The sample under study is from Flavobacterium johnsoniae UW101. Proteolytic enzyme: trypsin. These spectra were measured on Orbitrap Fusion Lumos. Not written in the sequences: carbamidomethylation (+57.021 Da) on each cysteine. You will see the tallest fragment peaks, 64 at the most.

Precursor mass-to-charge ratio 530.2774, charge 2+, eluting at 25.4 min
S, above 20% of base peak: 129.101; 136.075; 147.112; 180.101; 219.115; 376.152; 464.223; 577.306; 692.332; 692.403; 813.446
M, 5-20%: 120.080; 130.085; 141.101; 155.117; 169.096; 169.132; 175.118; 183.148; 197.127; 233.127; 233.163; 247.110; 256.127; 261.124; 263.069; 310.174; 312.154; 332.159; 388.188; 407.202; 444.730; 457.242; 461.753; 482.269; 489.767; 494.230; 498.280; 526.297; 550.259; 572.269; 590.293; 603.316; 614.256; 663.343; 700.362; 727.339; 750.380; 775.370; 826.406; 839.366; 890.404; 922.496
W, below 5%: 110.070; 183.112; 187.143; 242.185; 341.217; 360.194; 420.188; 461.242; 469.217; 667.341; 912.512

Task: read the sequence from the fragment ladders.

Given a precursor m/z of 530.2774 and a charge of 2+, the neutral mass equals 1058.540 Da.

y ladder, starting at 19.018 for water plus a proton, read from the C-terminus:
y1 147.112: +128.094 = K
y2 310.174: +163.062 = Y
y3 457.242: +147.068 = F
y4 572.269: +115.027 = D
y5 700.362: +128.093 = K
y6 813.446: +113.084 = L/I
y7 912.512: +99.066 = V
Gap between the last y ion and the whole peptide (MH+): 147.04 = M(+15.99)

b series, read from the N-terminus, beginning at a proton (1.007):
b2 247.110: +246.103 = possibly M(+15.99) + V
b3 360.194: +113.084 = L/I
b5 603.316: +243.122 = possibly D + K, or R + S
b6 750.380: +147.064 = F
From the final b ion to the full peptide (MH+, water subtracted): 291.16 = possibly K + Y

Matched peptide: M[Oxidation]VLKDFYK. Calculated mass: 1058.547 Da. The steps do not tell L from I, so the letters chosen there are not shown by the ladders.

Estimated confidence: 99%
Peak assignments: 147.112: y1, 310.174: y2, 457.242: y3, 572.269: y4, 700.362: y5, 813.446: y6, 912.512: y7, 247.110: b2, 360.194: b3, 603.316: b5, 750.380: b6, 129.101: y1-18, 130.085: y1-17, 183.112: b2-64, 219.115: a2, 498.280: prec-64^2, 120.080: F immonium, 136.075: Y immonium